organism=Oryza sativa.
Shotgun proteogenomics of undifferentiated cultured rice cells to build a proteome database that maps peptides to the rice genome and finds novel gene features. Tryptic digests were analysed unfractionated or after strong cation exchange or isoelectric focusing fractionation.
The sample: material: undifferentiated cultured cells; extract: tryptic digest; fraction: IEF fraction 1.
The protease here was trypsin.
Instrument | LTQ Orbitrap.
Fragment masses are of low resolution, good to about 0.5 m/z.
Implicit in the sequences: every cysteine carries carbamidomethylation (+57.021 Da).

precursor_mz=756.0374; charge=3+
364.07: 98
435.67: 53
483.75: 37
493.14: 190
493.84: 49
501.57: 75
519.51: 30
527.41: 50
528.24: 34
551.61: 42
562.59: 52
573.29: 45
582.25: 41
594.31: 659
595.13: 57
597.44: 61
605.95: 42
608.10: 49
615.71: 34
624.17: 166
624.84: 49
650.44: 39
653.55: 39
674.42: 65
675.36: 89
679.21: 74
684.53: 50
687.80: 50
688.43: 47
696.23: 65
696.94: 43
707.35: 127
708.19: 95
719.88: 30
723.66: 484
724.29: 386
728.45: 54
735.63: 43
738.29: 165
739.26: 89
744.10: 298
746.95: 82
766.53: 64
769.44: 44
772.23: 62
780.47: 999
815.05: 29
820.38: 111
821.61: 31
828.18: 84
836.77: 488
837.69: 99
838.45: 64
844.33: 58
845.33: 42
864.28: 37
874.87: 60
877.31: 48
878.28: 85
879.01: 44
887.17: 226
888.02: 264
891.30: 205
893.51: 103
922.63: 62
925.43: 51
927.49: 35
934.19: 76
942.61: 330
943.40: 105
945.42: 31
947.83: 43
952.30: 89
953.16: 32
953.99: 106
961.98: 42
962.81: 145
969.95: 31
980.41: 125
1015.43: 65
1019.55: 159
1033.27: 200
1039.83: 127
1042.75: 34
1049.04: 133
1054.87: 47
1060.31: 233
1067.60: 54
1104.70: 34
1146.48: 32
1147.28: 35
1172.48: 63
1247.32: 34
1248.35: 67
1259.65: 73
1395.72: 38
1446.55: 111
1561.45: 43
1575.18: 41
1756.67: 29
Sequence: VAGDGTTCATVLTQAILTEGCK (firm, 99%)
Modified residues: only the fixed ones | Chemical formula: C93H160N26O35S2 | Monoisotopic mass: 2265.0981 Da | Error: -3.4 ppm | Intensity explained: 52% | Bond coverage: 12 of 21 | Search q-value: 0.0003 | From protein: Chaperonin (Os05g0540300, A0A0P0WQG6) | Order not shown by the fragments: V1-D4, G5-V11
Ions assigned: {"780.47": "b16++", "594.31": "y5", "836.77": "b17++", "723.66": "b15++", "744.10": "y14-H2O++ or b8-H2O", "1060.31": "b21++", "887.17": "b18++", "891.30": "y8", "1033.27": "b11", "493.14": "y4", "624.17": "b13++", "1019.55": "y9", "962.81": "y18++", "707.35": "y6", "980.41": "b20++", "820.38": "y7", "1446.55": "b15", "364.07": "y3", "952.30": "b19++", "878.28": "b18-H2O++", "828.18": "b17-H2O++", "1015.43": "b11-H2O", "595.13": "y5 13C", "688.43": "b14++", "1146.48": "b12"}